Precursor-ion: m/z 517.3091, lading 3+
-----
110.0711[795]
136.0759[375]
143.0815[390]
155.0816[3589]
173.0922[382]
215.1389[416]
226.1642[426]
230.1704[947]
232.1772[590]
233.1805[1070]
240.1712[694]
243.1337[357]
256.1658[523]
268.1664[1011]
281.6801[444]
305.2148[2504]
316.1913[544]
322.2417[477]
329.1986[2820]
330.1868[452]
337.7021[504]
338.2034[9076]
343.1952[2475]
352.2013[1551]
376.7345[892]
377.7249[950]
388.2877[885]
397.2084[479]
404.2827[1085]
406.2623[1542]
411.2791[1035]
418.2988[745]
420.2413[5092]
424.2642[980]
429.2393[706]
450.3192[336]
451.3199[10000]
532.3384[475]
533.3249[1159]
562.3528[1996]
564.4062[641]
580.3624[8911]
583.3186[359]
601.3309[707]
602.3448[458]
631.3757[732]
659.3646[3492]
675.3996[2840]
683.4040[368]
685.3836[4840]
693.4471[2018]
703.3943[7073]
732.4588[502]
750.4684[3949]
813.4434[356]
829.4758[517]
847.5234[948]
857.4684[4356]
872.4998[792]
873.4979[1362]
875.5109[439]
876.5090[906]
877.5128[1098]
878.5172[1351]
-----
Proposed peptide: (tmtpro)-TPATPPTEK(tmtpro)
Probability: 0.65
Competing matches: something unlisted (prob. 0.35)
Neutral mass: 1548.905 Da
What each peak is:
226.1642 → y1²⁺
281.6801 → y2-H2O²⁺
305.2148 → whole tag
397.2084 → int TPPT
406.2623 → b1
451.3199 → y1
562.3528 → y2-H2O
580.3624 → y2
675.3996 → b4
875.5109 → y5

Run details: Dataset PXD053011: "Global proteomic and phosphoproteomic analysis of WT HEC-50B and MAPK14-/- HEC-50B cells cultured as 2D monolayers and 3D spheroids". Organism(s): Homo sapiens. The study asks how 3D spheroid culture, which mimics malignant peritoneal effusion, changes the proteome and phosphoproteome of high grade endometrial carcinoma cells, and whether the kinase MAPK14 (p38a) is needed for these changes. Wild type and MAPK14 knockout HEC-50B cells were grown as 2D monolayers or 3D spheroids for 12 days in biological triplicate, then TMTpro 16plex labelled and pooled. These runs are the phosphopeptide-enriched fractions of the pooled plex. The sample: strain: HEC-50B; material: cells; time: 12 days culture; extract: phosphopeptides (Fe-NTA enrichment); mixed conditions: wild type and MAPK14 knockout, 2D monolayer and 3D spheroid; fraction: 2. The proteins had been digested by trypsin. The fragmentation method was HCD, and the measurements were made on Orbitrap Exploris 480.